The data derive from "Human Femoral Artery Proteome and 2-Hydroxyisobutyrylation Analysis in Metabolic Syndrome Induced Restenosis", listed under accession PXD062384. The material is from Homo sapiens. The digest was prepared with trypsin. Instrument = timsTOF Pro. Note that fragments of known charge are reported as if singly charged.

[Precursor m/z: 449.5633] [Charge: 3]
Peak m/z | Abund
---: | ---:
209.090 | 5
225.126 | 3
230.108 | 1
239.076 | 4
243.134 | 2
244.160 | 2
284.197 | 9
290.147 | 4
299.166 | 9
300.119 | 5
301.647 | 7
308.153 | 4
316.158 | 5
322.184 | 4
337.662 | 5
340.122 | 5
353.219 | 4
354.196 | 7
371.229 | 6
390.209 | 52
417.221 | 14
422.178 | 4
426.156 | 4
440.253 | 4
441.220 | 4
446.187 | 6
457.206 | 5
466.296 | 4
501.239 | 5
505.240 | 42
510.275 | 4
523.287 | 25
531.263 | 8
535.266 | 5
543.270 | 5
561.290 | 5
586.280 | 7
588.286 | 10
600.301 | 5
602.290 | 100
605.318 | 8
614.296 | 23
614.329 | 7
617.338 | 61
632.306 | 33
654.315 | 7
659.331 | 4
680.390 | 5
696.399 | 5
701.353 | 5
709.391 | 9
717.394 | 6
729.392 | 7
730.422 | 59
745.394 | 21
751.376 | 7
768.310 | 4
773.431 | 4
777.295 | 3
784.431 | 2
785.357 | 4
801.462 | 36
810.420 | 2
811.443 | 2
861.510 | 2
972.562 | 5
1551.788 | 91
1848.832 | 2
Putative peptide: KLEC(+57.02)TLPDGTGR
Confidence in the match: 99%
Chemical formula: C55H95N17O20S
Precursor mass error: +1.5 ppm
Matched intensity: 38%
Bonds covered: 6 of 11
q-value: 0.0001
Organism: Homo sapiens
Ions assigned: {"y4": 390.21, "y5 +D": 505.24, "y6 +P": 602.29, "y6²⁺": 301.65, "b3 +KLE": 371.23, "b4 +C(+57.02)": 531.26, "b5 +T": 632.31, "b6 +L": 745.39, "y3-NH3": 316.16, "b3-H2O": 353.22, "b3-NH3": 354.20, "b5-H2O": 614.30, "a6": 717.39}